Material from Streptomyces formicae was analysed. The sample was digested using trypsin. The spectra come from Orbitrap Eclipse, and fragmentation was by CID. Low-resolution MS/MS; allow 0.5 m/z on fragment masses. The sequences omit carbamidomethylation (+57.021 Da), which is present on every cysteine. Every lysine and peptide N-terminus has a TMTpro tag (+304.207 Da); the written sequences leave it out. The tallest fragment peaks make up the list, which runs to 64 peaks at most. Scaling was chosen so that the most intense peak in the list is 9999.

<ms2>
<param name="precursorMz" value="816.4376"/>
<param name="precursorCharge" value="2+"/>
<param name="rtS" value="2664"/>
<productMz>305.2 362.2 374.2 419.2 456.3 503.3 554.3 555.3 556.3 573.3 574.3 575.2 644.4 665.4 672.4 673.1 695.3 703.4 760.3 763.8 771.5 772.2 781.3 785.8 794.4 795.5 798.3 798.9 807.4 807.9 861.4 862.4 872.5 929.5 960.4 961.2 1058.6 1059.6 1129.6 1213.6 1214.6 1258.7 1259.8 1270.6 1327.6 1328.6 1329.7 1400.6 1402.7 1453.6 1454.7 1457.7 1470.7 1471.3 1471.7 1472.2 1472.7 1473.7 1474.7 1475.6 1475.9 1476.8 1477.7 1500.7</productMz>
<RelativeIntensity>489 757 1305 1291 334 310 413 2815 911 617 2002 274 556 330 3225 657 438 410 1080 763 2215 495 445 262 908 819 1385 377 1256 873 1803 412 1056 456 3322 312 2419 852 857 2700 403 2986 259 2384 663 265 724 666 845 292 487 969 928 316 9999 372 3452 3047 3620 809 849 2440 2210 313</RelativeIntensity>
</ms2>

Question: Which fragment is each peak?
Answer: b(1) (362.2); y(3) (374.2); b(2) (419.2); y(4) (503.3); b(4)-H2O (555.3); b(4) (573.3); y(5) (574.3); y(5) iso1 (575.2); a(5) (644.4); b(5) (672.4); y(6) (703.4); y(7) (760.3); b(6) (771.5); p-H2O++ (807.4); y(8) (861.4); y(8) iso1 (862.4); b(7) (872.5); b(8) (929.5); y(9) (960.4); y(9) iso1 (961.2); b(9) (1058.6); b(10) (1129.6); y(12) (1213.6); y(12) iso1 (1214.6); b(11) (1258.7); b(11) iso1 (1259.8); y(13) (1270.6); b(12) (1329.7); b(13) (1457.7)

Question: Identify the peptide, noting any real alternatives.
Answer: GGPGVVTGEAEAQR, 99%

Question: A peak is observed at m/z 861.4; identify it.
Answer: At m/z 861.4 the ion is y(8), which denotes the last 8 residues (TGEAEAQR), charge 1+.

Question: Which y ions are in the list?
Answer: y3, y4, y5, y6, y7, y8, y9, y12 and y13.